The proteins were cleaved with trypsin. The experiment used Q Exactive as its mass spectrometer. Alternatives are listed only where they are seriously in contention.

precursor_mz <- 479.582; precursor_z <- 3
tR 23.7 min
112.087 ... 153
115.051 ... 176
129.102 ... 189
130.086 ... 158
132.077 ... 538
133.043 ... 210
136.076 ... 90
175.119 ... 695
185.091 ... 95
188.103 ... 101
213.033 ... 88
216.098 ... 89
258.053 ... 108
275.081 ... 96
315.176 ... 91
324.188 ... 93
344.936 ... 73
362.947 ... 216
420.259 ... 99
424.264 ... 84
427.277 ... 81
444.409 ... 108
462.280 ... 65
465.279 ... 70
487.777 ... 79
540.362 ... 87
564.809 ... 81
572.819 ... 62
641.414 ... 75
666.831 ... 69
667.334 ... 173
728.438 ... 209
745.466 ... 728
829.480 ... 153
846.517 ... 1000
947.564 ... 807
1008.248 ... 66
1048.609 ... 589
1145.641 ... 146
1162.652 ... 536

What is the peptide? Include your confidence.
NC(+57.02)NTTTSTIIRR
ID confidence: 0.99

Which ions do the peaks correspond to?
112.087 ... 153 imm(R-17)
115.051 ... 176 ?
129.102 ... 189 ?
130.086 ... 158 ?
132.077 ... 538 ?
133.043 ... 210 imm(C(cam))
136.076 ... 90 ?
175.119 ... 695 y1
185.091 ... 95 ?
188.103 ... 101 internal-NT-28
213.033 ... 88 ?
216.098 ... 89 internal-NT
258.053 ... 108 b2-17
275.081 ... 96 b2
315.176 ... 91 ?
324.188 ... 93 ?
344.936 ... 73 ?
362.947 ... 216 ?
420.259 ... 99 ?
424.264 ... 84 ?
427.277 ... 81 y3-17
444.409 ... 108 ?
462.280 ... 65 ?
465.279 ... 70 y8-18(2+)
487.777 ... 79 ?
540.362 ... 87 y4-17
564.809 ... 81 ?
572.819 ... 62 ?
641.414 ... 75 y5-17
666.831 ... 69 ?
667.334 ... 173 ?
728.438 ... 209 y6-17
745.466 ... 728 y6
829.480 ... 153 ?
846.517 ... 1000 y7
947.564 ... 807 y8
1008.248 ... 66 ?
1048.609 ... 589 y9
1145.641 ... 146 y10-17
1162.652 ... 536 y10

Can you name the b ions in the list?
b2.

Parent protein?
DUF4105 domain-containing protein (FUT82_14445, A0AAE6M931, Treponema phagedenis), residues 162 to 173 (other genes whose proteins hold it: 1).

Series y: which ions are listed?
y1, y6, y7, y8, y9 and y10.

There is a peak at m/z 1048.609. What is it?
Peak at m/z 1048.609, assigned y9: the last 9 residues (TTTSTIIRR), charge 1+.